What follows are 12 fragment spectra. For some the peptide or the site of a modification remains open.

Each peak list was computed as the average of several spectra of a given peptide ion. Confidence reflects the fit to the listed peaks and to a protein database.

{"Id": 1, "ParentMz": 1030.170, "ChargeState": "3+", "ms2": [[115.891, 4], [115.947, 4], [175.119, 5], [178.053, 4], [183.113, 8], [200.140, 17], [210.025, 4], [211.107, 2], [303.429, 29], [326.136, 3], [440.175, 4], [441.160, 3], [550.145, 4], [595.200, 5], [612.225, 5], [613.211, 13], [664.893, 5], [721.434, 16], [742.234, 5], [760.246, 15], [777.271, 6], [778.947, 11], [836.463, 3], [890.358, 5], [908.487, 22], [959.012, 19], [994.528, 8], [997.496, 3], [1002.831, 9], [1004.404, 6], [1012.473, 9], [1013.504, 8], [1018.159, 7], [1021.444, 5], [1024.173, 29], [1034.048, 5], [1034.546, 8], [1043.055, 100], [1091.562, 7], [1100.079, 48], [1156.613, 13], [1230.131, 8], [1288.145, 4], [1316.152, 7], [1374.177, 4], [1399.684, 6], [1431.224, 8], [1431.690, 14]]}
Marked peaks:
175.119 → y1
664.893 → y13^2
721.434 → y14^2
778.947 → y15^2
836.463 → y16^2
908.487 → y18^2
959.012 → y19^2
994.528 → y20^2
1043.055 → y21^2
1100.079 → y22^2
1156.613 → y23^2
1230.131 → y24^2
1316.152 → y26^2
777.271 → b7
890.358 → b8
1004.404 → b9
1034.048 → y21-H2O^2
1034.546 → y21-NH3^2
1091.562 → y22-NH3^2
211.107 → b2-NH3
326.136 → b3-NH3
440.175 → b4-H2O
441.160 → b4-NH3
612.225 → b6-H2O
613.211 → b6-NH3
760.246 → b7-NH3
200.140 → a2
1024.173 → p-H2O^3
Peptide: QVDDGDM[+15.9949]INPATGSDDLGGTRASIGNVKLR [good, 90%]

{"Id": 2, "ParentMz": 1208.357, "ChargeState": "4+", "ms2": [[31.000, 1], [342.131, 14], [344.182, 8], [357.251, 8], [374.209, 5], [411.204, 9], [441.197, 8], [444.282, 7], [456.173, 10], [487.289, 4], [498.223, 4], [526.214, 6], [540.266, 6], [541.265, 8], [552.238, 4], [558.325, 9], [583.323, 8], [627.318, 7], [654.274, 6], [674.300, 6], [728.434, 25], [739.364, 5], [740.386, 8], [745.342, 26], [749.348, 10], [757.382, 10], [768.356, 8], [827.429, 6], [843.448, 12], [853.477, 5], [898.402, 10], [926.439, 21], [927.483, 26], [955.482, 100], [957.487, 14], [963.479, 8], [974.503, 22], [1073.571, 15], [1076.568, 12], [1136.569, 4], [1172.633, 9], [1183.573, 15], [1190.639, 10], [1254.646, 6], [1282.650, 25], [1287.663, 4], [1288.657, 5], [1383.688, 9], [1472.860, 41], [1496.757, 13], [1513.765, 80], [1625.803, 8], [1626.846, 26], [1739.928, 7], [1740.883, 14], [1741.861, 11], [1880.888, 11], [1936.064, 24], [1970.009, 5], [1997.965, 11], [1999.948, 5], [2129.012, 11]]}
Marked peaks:
357.251 → y3
444.282 → y4
558.325 → y5
728.434 → y7
843.448 → y8
974.503 → y9
1073.571 → y10
1172.633 → y11
1287.663 → y12
1513.765 → y14
757.382 → y14^2
1626.846 → y15
1739.928 → y16
1936.064 → y18
674.300 → b5
745.342 → b6
955.482 → b8
1183.573 → b10
1282.650 → b11
1383.688 → b12
1496.757 → b13
1625.803 → b14
1740.883 → b15
1997.965 → b18
2129.012 → b19
957.487 → y9-NH3
740.386 → b13-NH3^2
1880.888 → b17-H2O
927.483 → a8
1254.646 → a11
1970.009 → a18
342.131 → PED internal
344.182 → TLE internal
441.197 → PEDV internal
456.173 → PDDQ internal
526.214 → PTPDD internal
540.266 → PEDVV internal
654.274 → PTPDDQ internal
1288.657 → y12 13C
1741.861 → b15 13C
Peptide: Q[-17.0265]RYWGAPIPMVTLEDGTVMPTPDDQLPVILPEDVVMDGINSPIK [firm, 99%]

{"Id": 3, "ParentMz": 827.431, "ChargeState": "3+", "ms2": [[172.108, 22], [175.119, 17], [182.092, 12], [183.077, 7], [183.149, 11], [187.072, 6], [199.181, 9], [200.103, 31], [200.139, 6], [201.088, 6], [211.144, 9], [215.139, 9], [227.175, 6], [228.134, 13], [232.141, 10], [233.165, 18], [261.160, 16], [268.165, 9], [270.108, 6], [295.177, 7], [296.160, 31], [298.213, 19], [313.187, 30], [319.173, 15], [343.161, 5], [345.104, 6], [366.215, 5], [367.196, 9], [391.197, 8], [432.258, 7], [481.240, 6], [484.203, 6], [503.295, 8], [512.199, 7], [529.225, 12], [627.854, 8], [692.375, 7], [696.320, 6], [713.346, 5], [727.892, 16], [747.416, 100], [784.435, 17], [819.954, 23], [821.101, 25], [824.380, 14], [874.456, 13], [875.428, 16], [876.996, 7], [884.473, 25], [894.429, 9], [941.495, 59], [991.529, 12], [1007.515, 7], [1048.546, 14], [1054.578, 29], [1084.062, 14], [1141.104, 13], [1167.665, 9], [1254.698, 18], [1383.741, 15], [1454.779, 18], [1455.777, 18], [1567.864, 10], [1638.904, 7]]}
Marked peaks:
175.119 → y1
232.141 → y2
319.173 → y3
432.258 → y4
503.295 → y5
747.416 → y7
884.473 → y8
941.495 → y9
1054.578 → y10
1167.665 → y11
1254.698 → y12
627.854 → y12^2
1383.741 → y13
692.375 → y13^2
1454.779 → y14
727.892 → y14^2
1567.864 → y15
784.435 → y15^2
1638.904 → y16
819.954 → y16^2
991.529 → y19^2
1141.104 → y22^2
200.103 → b2
313.187 → b3
182.092 → b2-H2O
183.077 → b2-NH3
295.177 → b3-H2O
296.160 → b3-NH3
366.215 → b4-H2O
367.196 → b4-NH3
481.240 → b5-H2O
824.380 → b8-H2O
172.108 → a2
187.072 → AD internal
199.181 → LL-CO internal
201.088 → AE internal
227.175 → LL internal
298.213 → LAL internal
1455.777 → y14 13C
Peptide: QALADDN[+0.9840]LALAESLLGHPFAISGR [firm, 99%]

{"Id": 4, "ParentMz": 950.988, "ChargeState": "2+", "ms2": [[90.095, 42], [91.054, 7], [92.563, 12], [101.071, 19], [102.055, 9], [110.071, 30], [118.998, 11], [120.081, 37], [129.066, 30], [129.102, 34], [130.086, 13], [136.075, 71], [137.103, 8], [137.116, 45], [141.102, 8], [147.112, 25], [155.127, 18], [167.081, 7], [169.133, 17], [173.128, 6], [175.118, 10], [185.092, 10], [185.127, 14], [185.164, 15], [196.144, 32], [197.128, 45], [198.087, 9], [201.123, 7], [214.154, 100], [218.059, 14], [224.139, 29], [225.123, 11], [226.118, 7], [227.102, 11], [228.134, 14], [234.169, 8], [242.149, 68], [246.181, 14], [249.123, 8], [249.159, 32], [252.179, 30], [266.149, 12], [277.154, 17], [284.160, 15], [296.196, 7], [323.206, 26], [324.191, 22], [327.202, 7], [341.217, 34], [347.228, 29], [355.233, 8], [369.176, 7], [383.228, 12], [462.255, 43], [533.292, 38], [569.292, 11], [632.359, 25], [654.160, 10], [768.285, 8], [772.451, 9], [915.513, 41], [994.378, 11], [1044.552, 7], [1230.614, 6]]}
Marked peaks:
147.112 → y1
246.181 → y2
347.228 → y3
462.255 → y4
533.292 → y5
632.359 → y6
915.513 → y9
1044.552 → y10
1230.614 → y12
242.149 → b2
341.217 → b3
129.102 → y1-H2O
130.086 → y1-NH3
224.139 → b2-H2O
225.123 → b2-NH3
323.206 → b3-H2O
324.191 → b3-NH3
101.071 → a1
214.154 → a2
167.081 → PS-H2O internal
173.128 → TV-CO internal
185.092 → PS internal
201.123 → TV internal
218.059 → NC internal
227.102 → EP internal
228.134 → LN internal
266.149 → PSV-H2O internal
284.160 → PSV internal
327.202 → VLN internal
383.228 → PSVV internal
569.292 → PSVVAN[+0.9840] internal
102.055 → Imm-E
Peptide: QIVLNCGEEPSVVAN[+0.9840]TVK [firm, 99%]

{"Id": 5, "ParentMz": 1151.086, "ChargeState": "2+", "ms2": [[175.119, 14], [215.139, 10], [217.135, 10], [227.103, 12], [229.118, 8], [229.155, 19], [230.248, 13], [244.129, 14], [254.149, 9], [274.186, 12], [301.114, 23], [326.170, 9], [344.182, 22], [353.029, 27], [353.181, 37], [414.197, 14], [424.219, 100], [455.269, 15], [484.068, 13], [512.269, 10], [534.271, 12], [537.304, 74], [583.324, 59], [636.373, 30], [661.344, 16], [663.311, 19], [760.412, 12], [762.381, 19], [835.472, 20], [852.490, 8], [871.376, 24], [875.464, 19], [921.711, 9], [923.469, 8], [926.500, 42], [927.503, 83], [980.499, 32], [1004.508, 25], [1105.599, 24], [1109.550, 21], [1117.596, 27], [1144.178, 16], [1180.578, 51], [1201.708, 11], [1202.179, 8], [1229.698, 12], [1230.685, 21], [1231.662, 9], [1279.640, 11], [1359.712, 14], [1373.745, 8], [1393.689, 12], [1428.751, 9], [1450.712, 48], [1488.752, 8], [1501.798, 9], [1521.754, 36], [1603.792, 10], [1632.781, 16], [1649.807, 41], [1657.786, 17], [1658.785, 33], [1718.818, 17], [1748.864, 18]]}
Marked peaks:
175.119 → y1
353.181 → b4
424.219 → b5
537.304 → b6
636.373 → b7
835.472 → b9
1105.599 → b12
875.464 → b10-NH3
254.149 → a3
414.197 → NVAE internal
Peptide: Q[-17.0265]VAAALVQAGNVAEGYVNGM[+15.9949]LAR [good, 90%]

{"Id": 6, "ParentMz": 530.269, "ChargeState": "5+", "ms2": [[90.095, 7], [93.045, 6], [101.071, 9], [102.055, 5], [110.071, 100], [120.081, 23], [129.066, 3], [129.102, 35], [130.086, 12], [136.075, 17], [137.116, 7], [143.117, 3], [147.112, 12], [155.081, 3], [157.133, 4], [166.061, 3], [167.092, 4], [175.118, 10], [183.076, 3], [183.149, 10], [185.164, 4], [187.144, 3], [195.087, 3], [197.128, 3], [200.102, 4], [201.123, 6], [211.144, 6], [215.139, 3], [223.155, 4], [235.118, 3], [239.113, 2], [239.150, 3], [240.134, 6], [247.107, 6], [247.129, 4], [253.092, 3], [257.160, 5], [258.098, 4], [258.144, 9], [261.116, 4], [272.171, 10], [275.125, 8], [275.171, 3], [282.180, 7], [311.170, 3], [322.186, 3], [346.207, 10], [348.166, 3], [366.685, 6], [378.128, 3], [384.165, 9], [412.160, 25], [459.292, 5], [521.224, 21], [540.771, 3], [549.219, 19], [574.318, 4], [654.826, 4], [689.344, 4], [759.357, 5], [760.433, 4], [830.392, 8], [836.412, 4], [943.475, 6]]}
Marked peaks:
147.112 → y1
275.171 → y2
346.207 → y3
459.292 → y4
574.318 → y5
689.344 → y6
836.412 → y7
412.160 → b3
549.219 → b4
759.357 → b6
830.392 → b7
943.475 → b8
540.771 → b9^2
654.826 → b11^2
129.102 → y1-H2O
130.086 → y1-NH3
257.160 → y2-H2O
258.144 → y2-NH3
247.107 → a2
384.165 → a3
521.224 → a4
183.149 → PL-CO internal
200.102 → AQ internal
211.144 → PL internal
235.118 → HP internal
239.113 → HT internal
247.129 → HH-CO internal
253.092 → DH internal
275.125 → HH internal
282.180 → PLA internal
322.186 → AIH internal
378.128 → FDD internal
101.071 → Imm-Q
110.071 → Imm-H
120.081 → Imm-F
136.075 → Imm-Y
Peptide: Q[-17.0265]YHHPLAIHLDHHTKFDDIAQK [firm, 99%]

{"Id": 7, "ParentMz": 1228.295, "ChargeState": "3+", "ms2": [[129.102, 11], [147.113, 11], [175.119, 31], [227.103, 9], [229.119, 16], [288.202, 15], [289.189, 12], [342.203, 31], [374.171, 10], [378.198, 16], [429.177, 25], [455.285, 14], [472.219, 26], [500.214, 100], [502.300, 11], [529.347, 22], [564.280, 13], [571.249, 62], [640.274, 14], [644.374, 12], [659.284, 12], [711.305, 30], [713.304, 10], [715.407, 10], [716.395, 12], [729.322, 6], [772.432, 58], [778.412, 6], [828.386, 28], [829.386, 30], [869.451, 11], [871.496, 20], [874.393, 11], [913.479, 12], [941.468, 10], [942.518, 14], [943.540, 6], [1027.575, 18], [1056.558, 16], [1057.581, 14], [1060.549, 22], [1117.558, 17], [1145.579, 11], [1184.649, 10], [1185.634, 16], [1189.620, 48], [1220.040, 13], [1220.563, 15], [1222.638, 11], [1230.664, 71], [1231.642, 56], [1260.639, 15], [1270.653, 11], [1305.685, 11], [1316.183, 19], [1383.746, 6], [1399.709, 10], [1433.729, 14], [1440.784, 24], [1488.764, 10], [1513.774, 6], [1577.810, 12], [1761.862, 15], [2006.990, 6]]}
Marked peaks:
175.119 → y1
288.202 → y2
529.347 → y4
644.374 → y5
715.407 → y6
772.432 → y7
871.496 → y8
942.518 → y9
1057.581 → y10
1185.634 → y11
1513.774 → y14
1761.862 → y16
429.177 → b4
500.214 → b5
571.249 → b6
729.322 → b8
828.386 → b9
941.468 → b10
378.198 → y7-NH3^2
640.274 → b7-H2O
711.305 → b8-H2O
472.219 → a5
913.479 → a10
1222.638 → p-NH3^3
229.119 → DL internal
829.386 → b9 13C
Peptide: Q[-17.0265]YGPAASAVILPQLTSQNVTFDNVQN[+0.9840]AVGADLQIR [fair, 70%] or Q[-17.0265]YGPAASAVILPQLTSQNVTFDN[+0.9840]VQNAVGADLQIR [speculative, 30%]
The doubt is over which residue is modified.

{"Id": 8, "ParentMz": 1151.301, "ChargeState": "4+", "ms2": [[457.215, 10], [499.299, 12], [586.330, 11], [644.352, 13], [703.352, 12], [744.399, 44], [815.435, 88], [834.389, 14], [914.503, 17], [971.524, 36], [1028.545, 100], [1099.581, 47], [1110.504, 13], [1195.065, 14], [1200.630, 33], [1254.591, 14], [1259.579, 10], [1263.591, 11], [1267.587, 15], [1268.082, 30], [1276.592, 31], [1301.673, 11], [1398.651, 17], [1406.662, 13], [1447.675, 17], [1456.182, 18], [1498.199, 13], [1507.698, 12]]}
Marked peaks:
499.299 → y5
586.330 → y6
744.399 → y8
815.435 → y9
914.503 → y10
971.524 → y11
1028.545 → y12
1099.581 → y13
1200.630 → y14
1301.673 → y15
457.215 → b4
703.352 → b6
834.389 → b7
1110.504 → b9
1195.065 → b22^2
1276.592 → b23^2
1406.662 → b25^2
1456.182 → b26^2
1267.587 → b23-H2O^2
1268.082 → b23-NH3^2
1447.675 → b26-NH3^2
1498.199 → b27-NH3^2
Peptide: QRGDFVMFEGAQGTLLDIDHGTYPYVTSSN[+0.9840]TTAGGVATGSGLGPR [good, 90%]

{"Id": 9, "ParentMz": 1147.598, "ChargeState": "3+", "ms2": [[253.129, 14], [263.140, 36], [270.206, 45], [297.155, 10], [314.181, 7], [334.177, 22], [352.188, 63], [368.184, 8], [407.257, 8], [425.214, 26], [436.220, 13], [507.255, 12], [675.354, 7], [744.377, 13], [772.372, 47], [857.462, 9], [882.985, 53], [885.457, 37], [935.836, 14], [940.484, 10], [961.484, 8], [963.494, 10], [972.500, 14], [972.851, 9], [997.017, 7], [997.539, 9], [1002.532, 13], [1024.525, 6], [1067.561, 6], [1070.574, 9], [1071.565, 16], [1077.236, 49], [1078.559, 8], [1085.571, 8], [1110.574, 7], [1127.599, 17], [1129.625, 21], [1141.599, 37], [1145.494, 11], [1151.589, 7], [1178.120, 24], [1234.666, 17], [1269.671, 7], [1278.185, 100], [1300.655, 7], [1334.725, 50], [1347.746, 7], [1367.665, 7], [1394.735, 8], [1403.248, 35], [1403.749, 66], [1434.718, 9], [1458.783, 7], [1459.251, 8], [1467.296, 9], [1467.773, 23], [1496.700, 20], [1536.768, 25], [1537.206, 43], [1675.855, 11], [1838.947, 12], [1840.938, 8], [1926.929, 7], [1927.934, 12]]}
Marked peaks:
407.257 → y7^2
882.985 → y16^2
1070.574 → y19^2
1403.749 → y25^2
1467.773 → y26^2
1110.574 → y30^3
436.220 → b4
507.255 → b5
772.372 → b7
885.457 → b8
972.500 → b9
1085.571 → b10
1269.671 → y23-H2O^2
1394.735 → y25-H2O^2
1459.251 → y26-NH3^2
1067.561 → b10-H2O
744.377 → a7
857.462 → a8
1141.599 → p-H2O^3
297.155 → PQA internal
334.177 → GLY internal
425.214 → PQAQ internal
675.354 → PQAQHI internal
Peptide: Q[-17.0265]VPQAQHISLTN[+0.9840]FLDSGLYTSLTERLVAAQR [good, 85%] or Q[-17.0265]VPQAQ[+0.9840]HISLTNFLDSGLYTSLTERLVAAQR [speculative, 5%]
The doubt is over which residue is modified.

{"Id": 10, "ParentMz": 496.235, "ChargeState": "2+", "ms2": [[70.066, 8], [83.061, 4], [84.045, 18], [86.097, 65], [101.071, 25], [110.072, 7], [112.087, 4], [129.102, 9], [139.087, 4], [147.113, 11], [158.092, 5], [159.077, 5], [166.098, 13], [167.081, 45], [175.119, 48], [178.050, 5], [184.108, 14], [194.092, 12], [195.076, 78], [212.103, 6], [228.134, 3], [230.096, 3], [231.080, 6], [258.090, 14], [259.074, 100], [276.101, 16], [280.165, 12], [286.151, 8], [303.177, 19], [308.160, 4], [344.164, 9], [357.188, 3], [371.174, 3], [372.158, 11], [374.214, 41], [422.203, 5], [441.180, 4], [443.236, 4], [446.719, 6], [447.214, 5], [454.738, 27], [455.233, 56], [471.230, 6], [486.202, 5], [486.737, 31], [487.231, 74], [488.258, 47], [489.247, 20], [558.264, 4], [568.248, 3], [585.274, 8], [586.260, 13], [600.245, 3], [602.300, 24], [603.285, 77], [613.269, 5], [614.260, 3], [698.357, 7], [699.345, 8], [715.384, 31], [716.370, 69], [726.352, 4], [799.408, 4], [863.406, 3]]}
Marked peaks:
175.119 → y1
303.177 → y2
374.214 → y3
488.258 → y4
603.285 → y5
716.370 → y6
863.406 → y7
276.101 → b2
158.092 → y1-NH3
286.151 → y2-NH3
357.188 → y3-NH3
471.230 → y4-NH3
586.260 → y5-NH3
699.345 → y6-NH3
799.408 → y7-CH4SO
212.103 → b2-CH4SO
258.090 → b2-H2O
259.074 → b2-NH3
371.174 → b3-H2O
372.158 → b3-NH3
486.202 → b4-H2O
600.245 → b5-H2O
101.071 → a1
487.231 → p-H2O^2
84.045 → Imm-Q-NH3
86.097 → Imm-L/I
112.087 → Imm-R-NH3
Peptide: QM[+15.9949]LN[+0.9840]NAQR [tentative, 55%] or QM[+15.9949]LNN[+0.9840]AQR [tentative, 40%]
The doubt is over which residue is modified.

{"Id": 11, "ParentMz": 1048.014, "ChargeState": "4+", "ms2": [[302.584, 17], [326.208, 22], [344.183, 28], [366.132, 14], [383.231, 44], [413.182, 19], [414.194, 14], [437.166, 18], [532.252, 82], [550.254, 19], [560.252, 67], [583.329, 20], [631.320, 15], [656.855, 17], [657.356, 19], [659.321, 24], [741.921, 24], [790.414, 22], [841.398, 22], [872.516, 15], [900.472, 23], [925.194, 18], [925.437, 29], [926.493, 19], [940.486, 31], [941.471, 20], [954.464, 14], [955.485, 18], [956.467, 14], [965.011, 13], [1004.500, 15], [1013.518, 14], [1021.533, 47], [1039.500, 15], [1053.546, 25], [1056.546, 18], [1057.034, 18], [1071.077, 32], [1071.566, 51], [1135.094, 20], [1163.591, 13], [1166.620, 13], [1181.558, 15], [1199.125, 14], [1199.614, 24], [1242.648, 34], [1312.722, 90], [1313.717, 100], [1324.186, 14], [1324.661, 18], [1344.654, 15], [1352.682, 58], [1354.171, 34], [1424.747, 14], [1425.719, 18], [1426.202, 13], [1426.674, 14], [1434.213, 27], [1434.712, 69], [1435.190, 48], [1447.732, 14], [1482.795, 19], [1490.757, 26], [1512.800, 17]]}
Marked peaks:
741.921 → y14^2
900.472 → y17^2
1071.566 → y20^2
1199.614 → y22^2
1324.661 → y24^2
1434.712 → y26^2
413.182 → b4
560.252 → b5
659.321 → b6
1013.518 → y19-NH3^2
1344.654 → y25-NH3^2
1425.719 → y26-H2O^2
1426.202 → y26-NH3^2
532.252 → a5
631.320 → a6
366.132 → SDY internal
414.194 → VN[+0.9840]QA internal
437.166 → SDYA internal
1435.190 → y26^2 13C
Peptide: Q[-17.0265]FGPFVSDYAILYGYSQQVN[+0.9840]QAMDSGLRPVVDSVNAIR [tentative, 55%]

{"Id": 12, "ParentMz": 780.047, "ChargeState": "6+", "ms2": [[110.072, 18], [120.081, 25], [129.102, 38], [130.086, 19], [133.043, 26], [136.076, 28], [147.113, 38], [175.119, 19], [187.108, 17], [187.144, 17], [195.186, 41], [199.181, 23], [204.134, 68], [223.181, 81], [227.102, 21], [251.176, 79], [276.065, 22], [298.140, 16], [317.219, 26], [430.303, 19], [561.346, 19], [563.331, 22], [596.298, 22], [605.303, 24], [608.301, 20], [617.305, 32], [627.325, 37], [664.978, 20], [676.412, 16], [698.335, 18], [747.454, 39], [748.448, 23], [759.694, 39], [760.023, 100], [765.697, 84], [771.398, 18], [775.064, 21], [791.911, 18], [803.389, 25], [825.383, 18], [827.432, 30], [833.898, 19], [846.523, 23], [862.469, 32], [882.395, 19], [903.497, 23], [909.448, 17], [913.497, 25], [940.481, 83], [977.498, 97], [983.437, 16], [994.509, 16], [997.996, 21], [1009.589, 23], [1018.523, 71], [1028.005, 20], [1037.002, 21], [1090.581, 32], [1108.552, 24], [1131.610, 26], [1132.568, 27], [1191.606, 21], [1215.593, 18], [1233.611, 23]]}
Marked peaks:
175.119 → y1
563.331 → y4
676.412 → y5
747.454 → y6
846.523 → y7
1009.589 → y8
791.911 → y13^2
827.432 → y14^2
940.481 → y16^2
627.325 → y16^3
997.996 → y17^2
765.697 → b20^3
803.389 → b21^3
298.140 → PEA internal
110.072 → Imm-H
120.081 → Imm-F
133.043 → Imm-C(cam)
136.076 → Imm-Y
748.448 → y6 13C
Peptide: QAFHDASFM[+15.9949]LRPAHQQQVADILC[+57.0215]DPEASENDKYVALQFLR [good, 90%]

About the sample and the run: The sample was prepared from Escherichia coli. Note that fragmentation was by HCD.